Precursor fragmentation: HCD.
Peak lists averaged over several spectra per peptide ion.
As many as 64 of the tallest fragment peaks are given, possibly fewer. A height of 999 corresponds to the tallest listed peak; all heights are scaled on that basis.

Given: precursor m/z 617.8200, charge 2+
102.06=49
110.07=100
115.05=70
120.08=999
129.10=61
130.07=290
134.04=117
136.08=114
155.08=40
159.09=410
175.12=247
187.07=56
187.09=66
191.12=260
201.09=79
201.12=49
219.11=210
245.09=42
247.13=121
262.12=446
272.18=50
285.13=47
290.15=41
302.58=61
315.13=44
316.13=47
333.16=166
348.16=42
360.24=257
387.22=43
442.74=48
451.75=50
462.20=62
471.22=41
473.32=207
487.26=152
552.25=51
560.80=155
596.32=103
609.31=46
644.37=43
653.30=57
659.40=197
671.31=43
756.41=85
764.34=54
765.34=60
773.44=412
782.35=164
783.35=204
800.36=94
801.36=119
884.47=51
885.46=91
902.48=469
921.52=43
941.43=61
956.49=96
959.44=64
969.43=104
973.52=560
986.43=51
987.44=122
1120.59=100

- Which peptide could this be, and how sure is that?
  * [Carbamyl]-AFAENWLGKR | 99%

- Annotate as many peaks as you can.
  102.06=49 [imm E]
110.07=100 [?]
115.05=70 [b1]
120.08=999 [imm F]
129.10=61 [?]
130.07=290 [?]
134.04=117 [?]
136.08=114 [?]
155.08=40 [?]
159.09=410 [imm W]
175.12=247 [y1]
187.07=56 [?]
187.09=66 [?]
191.12=260 [int(FA-CO)]
201.09=79 [int(AE)]
201.12=49 [?]
219.11=210 [int(FA)]
245.09=42 [?]
247.13=121 [?]
262.12=446 [b2]
272.18=50 [?]
285.13=47 [?]
290.15=41 [?]
302.58=61 [?]
315.13=44 [int(AEN)]
316.13=47 [?]
333.16=166 [b3]
348.16=42 [int(FAE)]
360.24=257 [y3]
387.22=43 [y6^2]
442.74=48 [y7-H2O^2]
451.75=50 [y7^2]
462.20=62 [b4]
471.22=41 [?]
473.32=207 [y4]
487.26=152 [y8^2]
552.25=51 [?]
560.80=155 [y9^2]
596.32=103 [?]
609.31=46 [prec-NH3^2]
644.37=43 [?]
653.30=57 [?]
659.40=197 [y5]
671.31=43 [?]
756.41=85 [y6-NH3]
764.34=54 [?]
765.34=60 [?]
773.44=412 [y6]
782.35=164 [?]
783.35=204 [?]
800.36=94 [?]
801.36=119 [?]
884.47=51 [y7-H2O]
885.46=91 [y7-NH3]
902.48=469 [y7]
921.52=43 [?]
941.43=61 [?]
956.49=96 [y8-NH3]
959.44=64 [?]
969.43=104 [?]
973.52=560 [y8]
986.43=51 [?]
987.44=122 [?]
1120.59=100 [y9]

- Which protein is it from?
  Succinate--CoA ligase [ADP-forming] subunit beta (sucC, P0A836), residues 71 to 80.

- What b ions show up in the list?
  b1, b2, b3 and b4.

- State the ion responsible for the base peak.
  The ion imm F gives the peak at m/z 120.08; it corresponds to the immonium ion of phenylalanine.